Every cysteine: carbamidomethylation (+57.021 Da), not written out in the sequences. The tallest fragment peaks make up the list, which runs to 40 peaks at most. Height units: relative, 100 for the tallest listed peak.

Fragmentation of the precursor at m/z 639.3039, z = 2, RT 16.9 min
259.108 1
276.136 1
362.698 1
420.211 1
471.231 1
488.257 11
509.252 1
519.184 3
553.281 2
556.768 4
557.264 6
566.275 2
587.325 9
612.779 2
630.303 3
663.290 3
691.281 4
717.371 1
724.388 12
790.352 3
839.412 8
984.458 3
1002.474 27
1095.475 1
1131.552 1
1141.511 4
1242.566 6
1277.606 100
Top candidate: FQYDHVGQGAR - 99%
Elemental formula: C56H80N18O17; Calculated monoisotopic mass: 1276.5949 Da; Error: -1.3 ppm; Intensity explained: 89%; Backbone bonds with an ion: 5 of 10; Cleavage: one end was not made by the enzyme
Peaks accounted for:
ion	m/z
y5	488.257
y6	587.325
y7	724.388
y7^2	362.698
y8	839.412
y8^2	420.211
y9	1002.474
b2	276.136
b5	691.281
b6	790.352
y5-NH3	471.231
y9-H2O	984.458
y10-H2O^2	556.768
y10-NH3^2	557.264
b2-NH3	259.108
a5	663.290
precursor-H2O^2	630.303
precursor	1277.606

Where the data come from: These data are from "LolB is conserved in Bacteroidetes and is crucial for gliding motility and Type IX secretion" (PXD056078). The biological material was derived from Flavobacterium johnsoniae. Digestion of the proteins employed trypsin. The instrument used was timsTOF Pro.